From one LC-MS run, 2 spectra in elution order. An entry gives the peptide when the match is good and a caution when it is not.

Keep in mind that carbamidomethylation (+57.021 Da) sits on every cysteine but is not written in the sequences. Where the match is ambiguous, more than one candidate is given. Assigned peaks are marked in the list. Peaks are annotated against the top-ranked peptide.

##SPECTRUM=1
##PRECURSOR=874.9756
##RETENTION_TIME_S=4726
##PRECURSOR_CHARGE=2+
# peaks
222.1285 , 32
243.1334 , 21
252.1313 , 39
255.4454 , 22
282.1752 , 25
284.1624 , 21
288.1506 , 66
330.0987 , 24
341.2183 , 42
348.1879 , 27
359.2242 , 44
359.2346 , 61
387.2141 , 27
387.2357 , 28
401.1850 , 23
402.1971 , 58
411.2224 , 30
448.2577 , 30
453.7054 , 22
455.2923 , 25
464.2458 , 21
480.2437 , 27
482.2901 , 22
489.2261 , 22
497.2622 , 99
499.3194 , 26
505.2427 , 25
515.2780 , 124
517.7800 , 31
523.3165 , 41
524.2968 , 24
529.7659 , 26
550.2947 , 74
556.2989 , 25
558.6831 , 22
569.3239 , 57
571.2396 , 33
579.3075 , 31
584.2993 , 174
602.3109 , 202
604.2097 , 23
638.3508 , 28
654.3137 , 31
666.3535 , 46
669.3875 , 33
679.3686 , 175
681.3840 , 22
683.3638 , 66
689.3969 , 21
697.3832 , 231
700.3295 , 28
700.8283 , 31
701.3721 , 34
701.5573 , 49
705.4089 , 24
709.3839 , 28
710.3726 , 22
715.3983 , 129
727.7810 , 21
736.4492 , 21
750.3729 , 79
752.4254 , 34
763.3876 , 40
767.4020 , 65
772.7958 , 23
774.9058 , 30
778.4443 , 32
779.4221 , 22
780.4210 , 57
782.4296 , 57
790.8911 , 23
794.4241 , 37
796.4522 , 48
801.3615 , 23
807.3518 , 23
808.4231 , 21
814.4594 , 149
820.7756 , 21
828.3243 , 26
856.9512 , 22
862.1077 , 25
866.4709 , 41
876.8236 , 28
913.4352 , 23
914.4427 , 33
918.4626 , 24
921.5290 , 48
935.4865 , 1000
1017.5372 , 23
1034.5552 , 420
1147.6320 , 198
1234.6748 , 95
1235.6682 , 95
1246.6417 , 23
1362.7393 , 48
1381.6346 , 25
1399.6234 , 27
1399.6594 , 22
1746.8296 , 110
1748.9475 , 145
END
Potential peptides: no peptide assigned

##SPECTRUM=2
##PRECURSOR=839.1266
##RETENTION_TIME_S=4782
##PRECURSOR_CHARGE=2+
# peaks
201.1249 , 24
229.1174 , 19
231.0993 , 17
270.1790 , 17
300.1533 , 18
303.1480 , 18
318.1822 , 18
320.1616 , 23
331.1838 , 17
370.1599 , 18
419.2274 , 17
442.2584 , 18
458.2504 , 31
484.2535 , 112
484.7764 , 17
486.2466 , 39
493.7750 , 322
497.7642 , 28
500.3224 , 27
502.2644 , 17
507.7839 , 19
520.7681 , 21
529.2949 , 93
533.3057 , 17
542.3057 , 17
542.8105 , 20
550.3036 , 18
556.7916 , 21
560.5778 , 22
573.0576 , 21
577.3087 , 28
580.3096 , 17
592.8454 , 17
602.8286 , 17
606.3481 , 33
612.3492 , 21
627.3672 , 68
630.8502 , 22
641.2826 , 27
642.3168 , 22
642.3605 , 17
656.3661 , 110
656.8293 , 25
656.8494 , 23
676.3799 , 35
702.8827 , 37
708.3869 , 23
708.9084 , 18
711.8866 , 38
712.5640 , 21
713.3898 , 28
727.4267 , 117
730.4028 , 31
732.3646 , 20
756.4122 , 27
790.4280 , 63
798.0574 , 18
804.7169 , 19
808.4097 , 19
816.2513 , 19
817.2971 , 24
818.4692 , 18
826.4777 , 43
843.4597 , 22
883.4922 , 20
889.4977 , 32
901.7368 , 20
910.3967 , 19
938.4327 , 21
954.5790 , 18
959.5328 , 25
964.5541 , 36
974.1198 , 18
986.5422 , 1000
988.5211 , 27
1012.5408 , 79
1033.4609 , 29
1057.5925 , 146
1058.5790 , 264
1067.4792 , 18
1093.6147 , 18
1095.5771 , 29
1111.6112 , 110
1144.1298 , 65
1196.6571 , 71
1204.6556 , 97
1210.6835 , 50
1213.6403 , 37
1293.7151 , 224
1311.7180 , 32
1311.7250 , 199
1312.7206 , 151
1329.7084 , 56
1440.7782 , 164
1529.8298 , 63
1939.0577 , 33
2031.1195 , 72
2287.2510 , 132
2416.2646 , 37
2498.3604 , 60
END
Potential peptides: no confident match
Some peaks fit a peptide that may have been co-isolated: VETGVLKPGMVVTFAPVNVTTEVK (3+, m/z 839.13): b2 229.1174, y7 790.4280, y8 889.4977, y10 1057.5925, b11 1111.6112, y11 1204.6556, b12 1210.6835, b15 1529.8298

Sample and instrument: The sample analysed here came from Bos taurus. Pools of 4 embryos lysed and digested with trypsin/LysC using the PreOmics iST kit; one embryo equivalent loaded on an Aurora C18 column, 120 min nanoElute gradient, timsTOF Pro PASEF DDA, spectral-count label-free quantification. Sample conditions: material: pool of 4 embryos; time: 4-6 cell stage. The digesting enzyme was trypsin. The experiment used timsTOF as its mass spectrometer.